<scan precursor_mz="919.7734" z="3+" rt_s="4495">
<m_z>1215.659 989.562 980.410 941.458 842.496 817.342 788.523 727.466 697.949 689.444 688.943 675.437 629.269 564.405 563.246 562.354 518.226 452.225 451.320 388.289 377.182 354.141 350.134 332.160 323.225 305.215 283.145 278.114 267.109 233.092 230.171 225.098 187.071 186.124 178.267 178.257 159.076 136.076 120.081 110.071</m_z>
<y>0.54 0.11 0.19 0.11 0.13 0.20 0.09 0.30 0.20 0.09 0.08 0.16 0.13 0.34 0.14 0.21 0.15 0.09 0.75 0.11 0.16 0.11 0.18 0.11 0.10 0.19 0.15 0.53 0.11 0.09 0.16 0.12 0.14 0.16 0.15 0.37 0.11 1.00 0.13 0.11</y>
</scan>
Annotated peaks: [(451.32, "y1+ +K(tmtpro)"), (564.41, "y2+ +L"), (727.47, "y3+ +Y"), (842.50, "y4+ +D"), (989.56, "y5+ +F"), (1215.66, "y7+ +PE"), (187.07, "b2+ +GE"), (350.13, "b3+ +Y"), (563.25, "b5+ +NV"), (159.08, "a2+"), (225.10, "int(SH)"), (267.11, "int(HE)"), (278.11, "int(YN)"), (354.14, "int(SHE)"), (377.18, "int(YNV)"), (110.07, "immonium H"), (120.08, "immonium F"), (136.08, "immonium Y"), (305.22, "intact tag")]
Best hit: GEYNVYSTFQSHEPEFDYLK(tmtpro)
Reliability: fairly high, 90%
Competing matches: none in contention
Mods: a TMTpro tag on K20
Elemental formula: C121[13C]7H178N26[15N]2O40
Mass error: +1.9 ppm
Matched intensity: 63%
Bond coverage: 9 of 19
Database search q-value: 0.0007
Precursor neutral mass: 2756.298 Da
Order not fixed by the main ion series: G1-E2, N4-V5, Y6-E13, P14-E15

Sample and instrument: The sample was obtained from Mus musculus. The sample was digested using trypsin. The mass spectrometer used was Orbitrap Fusion Lumos, with HCD as the fragmentation method.